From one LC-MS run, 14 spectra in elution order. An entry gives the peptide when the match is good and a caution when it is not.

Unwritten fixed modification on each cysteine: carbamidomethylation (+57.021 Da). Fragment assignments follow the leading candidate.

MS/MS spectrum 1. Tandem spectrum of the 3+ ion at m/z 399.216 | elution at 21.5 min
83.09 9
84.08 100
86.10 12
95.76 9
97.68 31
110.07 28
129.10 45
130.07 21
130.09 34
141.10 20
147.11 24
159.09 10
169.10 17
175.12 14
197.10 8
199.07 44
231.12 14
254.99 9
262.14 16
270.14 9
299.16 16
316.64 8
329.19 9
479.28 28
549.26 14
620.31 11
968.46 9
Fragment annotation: 84.08 -> imm K-NH3; 129.10 -> y1-H2O; 130.09 -> y1-NH3; 479.28 -> b4; 110.07 -> imm H; 147.11 -> y1; 262.14 -> y2; 549.26 -> y4; 620.31 -> y5; 159.09 -> imm W; 270.14 -> PAT internal; 197.10 -> b2-NH3
Call: GRKHPATWDK, probability 0.98

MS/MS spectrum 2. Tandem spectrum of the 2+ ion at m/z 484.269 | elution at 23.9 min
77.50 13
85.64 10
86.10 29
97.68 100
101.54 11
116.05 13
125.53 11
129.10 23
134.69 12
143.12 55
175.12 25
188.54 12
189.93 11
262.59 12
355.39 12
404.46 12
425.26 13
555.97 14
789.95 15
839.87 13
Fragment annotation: 86.10 -> imm L/I; 175.12 -> y1
Call: KAHELDVR, probability 0.45; another sequence or form, probability 0.55

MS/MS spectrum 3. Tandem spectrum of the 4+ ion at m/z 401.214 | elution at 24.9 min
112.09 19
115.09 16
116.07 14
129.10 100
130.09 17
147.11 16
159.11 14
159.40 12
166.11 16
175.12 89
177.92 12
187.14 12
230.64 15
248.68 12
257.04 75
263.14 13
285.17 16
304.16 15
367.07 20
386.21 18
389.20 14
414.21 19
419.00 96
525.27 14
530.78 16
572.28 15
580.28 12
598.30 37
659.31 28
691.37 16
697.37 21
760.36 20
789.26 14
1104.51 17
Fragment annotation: no ion series assigned
Call: unassigned

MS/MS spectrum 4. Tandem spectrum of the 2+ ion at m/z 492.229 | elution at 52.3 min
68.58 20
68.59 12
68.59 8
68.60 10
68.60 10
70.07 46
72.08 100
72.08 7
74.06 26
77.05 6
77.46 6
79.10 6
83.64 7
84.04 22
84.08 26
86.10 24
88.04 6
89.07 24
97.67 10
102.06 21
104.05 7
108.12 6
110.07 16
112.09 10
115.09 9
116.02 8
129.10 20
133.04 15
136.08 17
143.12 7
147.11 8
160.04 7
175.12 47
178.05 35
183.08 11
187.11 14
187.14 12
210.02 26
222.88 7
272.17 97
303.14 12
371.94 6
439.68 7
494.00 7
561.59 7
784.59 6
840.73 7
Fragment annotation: no ion series assigned
Call: not identified

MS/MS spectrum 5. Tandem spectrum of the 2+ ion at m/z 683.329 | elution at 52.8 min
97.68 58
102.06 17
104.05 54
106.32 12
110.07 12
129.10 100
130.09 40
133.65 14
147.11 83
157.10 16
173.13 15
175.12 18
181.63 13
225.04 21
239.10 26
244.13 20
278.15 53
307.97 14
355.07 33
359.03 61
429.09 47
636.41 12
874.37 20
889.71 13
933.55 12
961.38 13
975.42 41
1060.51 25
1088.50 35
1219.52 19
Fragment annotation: 129.10 -> y1-H2O; 147.11 -> y1; 104.05 -> imm M; 278.15 -> y2; 975.42 -> b8; 130.09 -> y1-NH3; 1088.50 -> b9; 1060.51 -> a9; 874.37 -> b7; 102.06 -> imm E
Call: REMAQEETLMK, probability 0.90

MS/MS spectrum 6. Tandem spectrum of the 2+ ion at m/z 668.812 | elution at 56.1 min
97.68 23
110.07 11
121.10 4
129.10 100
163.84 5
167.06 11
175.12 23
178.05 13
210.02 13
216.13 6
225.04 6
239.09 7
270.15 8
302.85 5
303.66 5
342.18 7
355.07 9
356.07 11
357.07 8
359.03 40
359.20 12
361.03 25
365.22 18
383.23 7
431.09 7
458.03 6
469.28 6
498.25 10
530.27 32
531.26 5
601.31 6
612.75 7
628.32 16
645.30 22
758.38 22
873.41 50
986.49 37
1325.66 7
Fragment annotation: no ion series assigned
Call: none found

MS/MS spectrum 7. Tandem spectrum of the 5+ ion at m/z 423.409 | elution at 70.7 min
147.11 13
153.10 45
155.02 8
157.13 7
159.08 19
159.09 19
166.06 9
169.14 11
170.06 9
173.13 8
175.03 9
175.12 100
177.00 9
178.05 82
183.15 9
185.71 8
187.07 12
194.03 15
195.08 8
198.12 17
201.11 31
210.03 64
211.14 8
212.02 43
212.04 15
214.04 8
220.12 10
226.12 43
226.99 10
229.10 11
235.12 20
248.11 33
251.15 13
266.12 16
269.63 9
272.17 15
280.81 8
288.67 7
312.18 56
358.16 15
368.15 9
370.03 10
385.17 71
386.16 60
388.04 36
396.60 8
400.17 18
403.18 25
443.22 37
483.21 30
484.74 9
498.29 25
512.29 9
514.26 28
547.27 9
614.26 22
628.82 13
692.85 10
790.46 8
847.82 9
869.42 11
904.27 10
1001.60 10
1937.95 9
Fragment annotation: no ion series assigned
Call: none found

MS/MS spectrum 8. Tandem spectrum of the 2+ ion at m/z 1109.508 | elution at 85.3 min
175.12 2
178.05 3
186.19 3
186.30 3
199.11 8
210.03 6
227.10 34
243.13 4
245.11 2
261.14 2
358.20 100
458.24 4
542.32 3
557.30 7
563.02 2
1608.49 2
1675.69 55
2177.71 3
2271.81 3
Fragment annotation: no ion series assigned
Call: no reliable match

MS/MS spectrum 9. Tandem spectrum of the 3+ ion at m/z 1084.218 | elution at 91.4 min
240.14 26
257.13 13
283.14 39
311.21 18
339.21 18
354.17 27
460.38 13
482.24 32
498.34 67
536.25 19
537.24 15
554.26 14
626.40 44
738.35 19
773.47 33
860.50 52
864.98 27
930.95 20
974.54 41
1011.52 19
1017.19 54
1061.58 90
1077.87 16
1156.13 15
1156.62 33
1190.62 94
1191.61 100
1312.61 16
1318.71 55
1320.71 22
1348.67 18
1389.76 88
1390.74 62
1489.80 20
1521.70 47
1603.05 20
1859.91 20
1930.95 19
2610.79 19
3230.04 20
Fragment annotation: no ion series assigned
Call: no peptide assigned
Some peaks fit a peptide that may have been co-isolated: EAPANAQQQPSRGGEPAAVAKESNSFGAPLLR, 3+, precursor 1083.55. Ions: 498.34 -> y4; 554.26 -> b6; 626.40 -> y6; 860.50 -> y8; 974.54 -> y9; 1061.58 -> y10; 1190.62 -> y11; 1318.71 -> y12; 1389.76 -> y13; 1521.70 -> b15; 1930.95 -> b20

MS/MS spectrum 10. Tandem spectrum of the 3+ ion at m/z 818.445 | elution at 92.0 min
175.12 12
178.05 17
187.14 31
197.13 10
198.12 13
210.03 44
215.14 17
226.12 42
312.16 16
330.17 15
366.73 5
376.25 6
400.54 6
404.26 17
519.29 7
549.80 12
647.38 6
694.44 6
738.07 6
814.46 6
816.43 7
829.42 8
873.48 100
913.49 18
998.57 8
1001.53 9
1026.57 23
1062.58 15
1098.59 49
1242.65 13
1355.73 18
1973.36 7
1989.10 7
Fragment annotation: 1098.59 -> y9; 1355.73 -> b16; 404.26 -> y3; 175.12 -> y1; 549.80 -> y9²⁺
Call: GLSAVAIGSVPGGAAFFVGYDLTKR, probability 0.25; another sequence or form, probability 0.75

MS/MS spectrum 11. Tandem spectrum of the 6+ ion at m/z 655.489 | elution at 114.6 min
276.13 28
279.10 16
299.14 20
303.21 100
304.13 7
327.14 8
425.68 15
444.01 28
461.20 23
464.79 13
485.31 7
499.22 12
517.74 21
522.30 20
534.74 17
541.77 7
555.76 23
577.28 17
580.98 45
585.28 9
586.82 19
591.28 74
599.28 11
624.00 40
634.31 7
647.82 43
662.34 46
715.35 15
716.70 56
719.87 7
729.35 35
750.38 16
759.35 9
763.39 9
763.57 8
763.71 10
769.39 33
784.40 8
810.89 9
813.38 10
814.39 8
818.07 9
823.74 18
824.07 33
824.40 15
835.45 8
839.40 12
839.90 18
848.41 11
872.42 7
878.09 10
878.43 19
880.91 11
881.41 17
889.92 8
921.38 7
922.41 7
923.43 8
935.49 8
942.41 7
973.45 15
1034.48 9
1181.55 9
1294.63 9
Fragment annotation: no ion series assigned
Call: no peptide assigned

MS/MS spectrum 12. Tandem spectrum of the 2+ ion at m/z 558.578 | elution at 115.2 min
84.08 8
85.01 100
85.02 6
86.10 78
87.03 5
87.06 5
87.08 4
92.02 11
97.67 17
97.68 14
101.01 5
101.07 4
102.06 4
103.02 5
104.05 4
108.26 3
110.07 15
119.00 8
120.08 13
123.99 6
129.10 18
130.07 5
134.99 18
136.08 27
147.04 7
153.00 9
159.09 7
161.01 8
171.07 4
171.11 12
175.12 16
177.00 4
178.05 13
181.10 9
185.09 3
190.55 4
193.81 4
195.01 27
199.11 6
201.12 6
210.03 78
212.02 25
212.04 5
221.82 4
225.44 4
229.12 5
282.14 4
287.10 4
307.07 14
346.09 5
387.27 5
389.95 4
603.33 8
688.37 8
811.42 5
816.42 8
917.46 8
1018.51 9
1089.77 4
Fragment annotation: no ion series assigned
Call: unidentified

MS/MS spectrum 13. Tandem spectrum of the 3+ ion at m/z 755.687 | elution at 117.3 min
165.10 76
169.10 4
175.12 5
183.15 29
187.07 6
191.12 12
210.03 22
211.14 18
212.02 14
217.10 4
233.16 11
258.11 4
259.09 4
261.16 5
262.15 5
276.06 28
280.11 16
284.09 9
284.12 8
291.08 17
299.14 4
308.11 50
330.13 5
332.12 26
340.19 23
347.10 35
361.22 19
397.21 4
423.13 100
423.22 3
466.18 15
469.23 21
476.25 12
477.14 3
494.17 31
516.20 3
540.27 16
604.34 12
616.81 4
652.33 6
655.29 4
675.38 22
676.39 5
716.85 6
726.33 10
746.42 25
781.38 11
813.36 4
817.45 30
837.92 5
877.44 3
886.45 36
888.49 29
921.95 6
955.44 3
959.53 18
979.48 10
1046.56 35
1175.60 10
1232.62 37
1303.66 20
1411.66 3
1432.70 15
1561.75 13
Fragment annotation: no ion series assigned
Call: none found

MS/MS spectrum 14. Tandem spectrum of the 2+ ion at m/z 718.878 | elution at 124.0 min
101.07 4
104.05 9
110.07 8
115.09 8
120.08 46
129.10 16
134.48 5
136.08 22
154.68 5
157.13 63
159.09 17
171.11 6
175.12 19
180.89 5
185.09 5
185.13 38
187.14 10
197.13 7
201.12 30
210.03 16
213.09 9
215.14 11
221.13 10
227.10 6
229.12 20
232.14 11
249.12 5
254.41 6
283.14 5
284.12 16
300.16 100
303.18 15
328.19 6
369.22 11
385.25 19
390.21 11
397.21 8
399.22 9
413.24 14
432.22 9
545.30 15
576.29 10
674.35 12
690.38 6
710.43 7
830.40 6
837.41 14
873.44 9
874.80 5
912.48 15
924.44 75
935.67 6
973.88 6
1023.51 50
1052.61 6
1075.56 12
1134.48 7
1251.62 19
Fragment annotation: no ion series assigned
Call: no confident match

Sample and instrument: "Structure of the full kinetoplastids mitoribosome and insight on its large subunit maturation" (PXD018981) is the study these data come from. The study covers Leishmania tarentolae and Trypanosoma cruzi cruzi. The protease used was trypsin. Instrument = Q Exactive; fragmentation = HCD.